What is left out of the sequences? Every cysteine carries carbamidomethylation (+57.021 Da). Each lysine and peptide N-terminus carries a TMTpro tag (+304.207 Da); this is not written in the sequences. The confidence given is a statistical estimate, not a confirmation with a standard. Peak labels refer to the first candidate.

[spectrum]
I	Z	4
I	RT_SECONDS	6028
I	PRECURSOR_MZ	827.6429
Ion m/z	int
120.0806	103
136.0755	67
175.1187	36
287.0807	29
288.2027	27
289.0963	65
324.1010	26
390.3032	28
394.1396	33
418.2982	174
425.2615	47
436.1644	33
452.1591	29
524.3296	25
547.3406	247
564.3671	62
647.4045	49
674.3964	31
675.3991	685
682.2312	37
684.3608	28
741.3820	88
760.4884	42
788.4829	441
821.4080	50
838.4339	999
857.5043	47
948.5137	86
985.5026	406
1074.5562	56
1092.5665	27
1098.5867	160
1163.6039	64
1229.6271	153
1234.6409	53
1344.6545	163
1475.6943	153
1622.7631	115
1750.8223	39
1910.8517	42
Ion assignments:
120.08  F immonium
136.08  Y immonium
175.12  y1
288.20  y2
289.10  int CQ
324.10  int YC
390.30  a1
394.14  int FMD
418.30  b1
425.26  y3
436.16  int CQF
452.16  int YCQ
524.33  y4
547.34  b2
647.40  a3
675.40  b3
684.36  y5
741.38  y6
760.49  a4
788.48  b4
821.41  y7-17
838.43  y7
948.51  b5
985.50  y8
1074.56  b7-18
1092.57  b7
1098.59  y9
1163.60  b8
1229.63  y10
1234.64  b9
1344.65  y11
1475.69  y12
1622.76  y13
1750.82  y14
1910.85  y15
Peptide: IEQLCSGAAYCQFMDMLFPGCVHLR
Certainty: high, 99%
Elemental formula: C138[13C]7H224N36[15N]2O40S5
Share of listed intensity explained: 96%
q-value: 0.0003
Protein: Microtubule-associated protein RP/EB family member 3 (Mapre3, Q5XIT1)
Location: 35-59
Residues whose order the peaks leave open: S6-G7

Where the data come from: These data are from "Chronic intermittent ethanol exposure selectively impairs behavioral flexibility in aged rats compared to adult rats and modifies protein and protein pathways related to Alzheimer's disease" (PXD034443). Source organism: Rattus norvegicus. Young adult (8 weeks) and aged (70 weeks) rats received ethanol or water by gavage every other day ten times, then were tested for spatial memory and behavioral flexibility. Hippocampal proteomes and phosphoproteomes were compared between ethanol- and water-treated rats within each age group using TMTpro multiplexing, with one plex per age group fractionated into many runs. The sample: material: hippocampus; time: young adult (8 weeks old at start); tmt mix: ethanol gavage and water gavage rats; fraction: 18. Digested with trypsin. MS used: Q Exactive HF.